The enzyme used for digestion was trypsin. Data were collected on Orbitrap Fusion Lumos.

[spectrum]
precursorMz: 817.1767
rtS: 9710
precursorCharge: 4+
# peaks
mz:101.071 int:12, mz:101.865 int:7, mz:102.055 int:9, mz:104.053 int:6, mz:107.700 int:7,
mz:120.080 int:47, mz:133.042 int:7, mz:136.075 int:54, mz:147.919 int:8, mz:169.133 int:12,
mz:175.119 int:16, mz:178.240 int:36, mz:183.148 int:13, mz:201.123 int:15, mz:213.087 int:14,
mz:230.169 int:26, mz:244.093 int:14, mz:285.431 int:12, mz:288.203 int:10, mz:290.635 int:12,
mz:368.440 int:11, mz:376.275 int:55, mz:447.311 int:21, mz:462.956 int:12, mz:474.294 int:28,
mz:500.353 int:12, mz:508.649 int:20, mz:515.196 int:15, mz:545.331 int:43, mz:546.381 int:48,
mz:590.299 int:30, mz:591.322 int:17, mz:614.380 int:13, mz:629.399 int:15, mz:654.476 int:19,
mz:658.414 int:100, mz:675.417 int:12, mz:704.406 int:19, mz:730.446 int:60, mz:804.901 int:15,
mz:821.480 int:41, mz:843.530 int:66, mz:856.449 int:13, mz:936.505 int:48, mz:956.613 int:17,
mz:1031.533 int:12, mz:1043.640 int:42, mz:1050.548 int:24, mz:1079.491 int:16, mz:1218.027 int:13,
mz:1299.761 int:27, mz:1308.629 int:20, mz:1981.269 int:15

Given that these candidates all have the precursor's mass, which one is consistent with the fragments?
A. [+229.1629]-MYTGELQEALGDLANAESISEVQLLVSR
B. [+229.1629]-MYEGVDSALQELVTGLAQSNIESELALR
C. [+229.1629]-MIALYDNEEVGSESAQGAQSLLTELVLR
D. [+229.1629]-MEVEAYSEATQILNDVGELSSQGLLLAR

Candidate C: [+229.1629]-MIALYDNEEVGSESAQGAQSLLTELVLR. b and y ions with a match: 2 for A, 2 for B, 16 for C and 1 for D.

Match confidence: 0.99
Peak assignments: {"175.119": "y1+ +R", "288.203": "y2+ +L", "500.353": "y4+ +LV", "629.399": "y5+ +E", "730.446": "y6+ +T", "843.530": "y7+ +L", "956.613": "y8+ +L", "1043.640": "y9+ +S", "1299.761": "y12+ +GAQ", "474.294": "b2+ +[+229.1629]-MI", "545.331": "b3+ +A", "658.414": "b4+ +L", "821.480": "b5+ +Y", "936.505": "b6+ +D", "1050.548": "b7+ +N", "1308.629": "b9+ +EE", "201.123": "internal SL", "244.093": "internal NE", "101.071": "immonium Q", "102.055": "immonium E", "104.053": "immonium M", "136.075": "immonium Y", "230.169": "tag ion"}